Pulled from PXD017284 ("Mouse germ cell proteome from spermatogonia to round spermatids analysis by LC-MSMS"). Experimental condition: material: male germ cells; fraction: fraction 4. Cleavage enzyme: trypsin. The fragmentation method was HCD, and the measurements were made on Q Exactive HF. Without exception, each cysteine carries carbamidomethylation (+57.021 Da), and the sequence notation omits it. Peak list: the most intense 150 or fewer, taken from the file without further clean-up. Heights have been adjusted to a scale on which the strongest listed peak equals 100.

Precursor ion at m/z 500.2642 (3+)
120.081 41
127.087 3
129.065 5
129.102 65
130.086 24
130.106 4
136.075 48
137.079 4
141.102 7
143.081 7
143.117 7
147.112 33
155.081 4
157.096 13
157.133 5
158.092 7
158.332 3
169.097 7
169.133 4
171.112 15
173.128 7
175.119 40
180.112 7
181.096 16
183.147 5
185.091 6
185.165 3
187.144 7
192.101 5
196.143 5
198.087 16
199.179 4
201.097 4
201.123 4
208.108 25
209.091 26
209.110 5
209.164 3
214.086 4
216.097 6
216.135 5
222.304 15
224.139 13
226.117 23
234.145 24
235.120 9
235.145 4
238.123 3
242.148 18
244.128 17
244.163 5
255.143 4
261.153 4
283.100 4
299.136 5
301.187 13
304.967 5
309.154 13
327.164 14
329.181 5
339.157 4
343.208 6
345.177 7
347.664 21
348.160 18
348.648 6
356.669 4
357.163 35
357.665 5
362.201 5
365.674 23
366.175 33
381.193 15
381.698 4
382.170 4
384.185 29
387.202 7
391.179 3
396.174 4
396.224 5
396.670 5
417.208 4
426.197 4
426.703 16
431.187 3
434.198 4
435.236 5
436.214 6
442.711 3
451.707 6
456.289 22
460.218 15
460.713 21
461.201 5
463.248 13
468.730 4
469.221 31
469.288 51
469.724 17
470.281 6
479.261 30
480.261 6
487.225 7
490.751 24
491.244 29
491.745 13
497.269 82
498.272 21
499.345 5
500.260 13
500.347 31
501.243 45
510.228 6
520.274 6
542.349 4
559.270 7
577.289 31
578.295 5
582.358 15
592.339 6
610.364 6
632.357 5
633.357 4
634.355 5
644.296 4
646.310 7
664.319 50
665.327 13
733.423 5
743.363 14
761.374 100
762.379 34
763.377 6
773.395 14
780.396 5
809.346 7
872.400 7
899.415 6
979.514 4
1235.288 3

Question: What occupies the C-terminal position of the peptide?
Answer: Lysine, symbol K.

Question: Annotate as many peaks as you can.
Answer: y1 at 147.112; y2 at 234.145; y3 at 362.201; y4 at 463.248; y5 at 520.274; y6 at 577.289; y7 at 664.319; y8 at 761.374; y8++ at 381.193; b2 at 169.097; b3 at 226.117; b4 at 327.164; b5 at 384.185; b6 at 497.269; b11 at 979.514; y1-H2O at 129.102; y1-NH3 at 130.086; y2-H2O at 216.135; y3-NH3 at 345.177; y7-H2O at 646.310; y8-H2O at 743.363; y9-NH3 at 872.400; y9-H2O++ at 436.214; b3-H2O at 208.108; b4-H2O at 309.154; b5-H2O at 366.175; b6-H2O at 479.261; b7-H2O at 592.339; a2 at 141.102; precursor+++ at 500.260; internal-AG at 129.065; internal-GL-CO at 143.117; internal-PS-CO at 157.096; internal-GL at 171.112; internal-PS at 185.091; internal-QS-H2O at 198.087; internal-QS at 216.097; internal-LQ at 242.148; internal-GTGL at 329.181; y1-H2O 13C at 130.106; b3-H2O 13C at 209.110; b6-H2O 13C at 480.261; b6 13C at 498.272; y6 13C at 578.295; y7 13C at 665.327; y8 13C at 762.379; y8 13C2 at 763.377

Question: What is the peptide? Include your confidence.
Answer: PAGTGLLQPSGGTQSK, probability 99%

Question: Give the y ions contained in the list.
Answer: y1, y2, y3, y4, y5, y6, y7 and y8.

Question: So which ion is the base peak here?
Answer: m/z 761.374 is due to y8, that is, the last 8 residues (PSGGTQSK), charge 1+.

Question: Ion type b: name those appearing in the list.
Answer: b2, b3, b4, b5, b6 and b11.

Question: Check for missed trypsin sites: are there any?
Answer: Zero missed sites.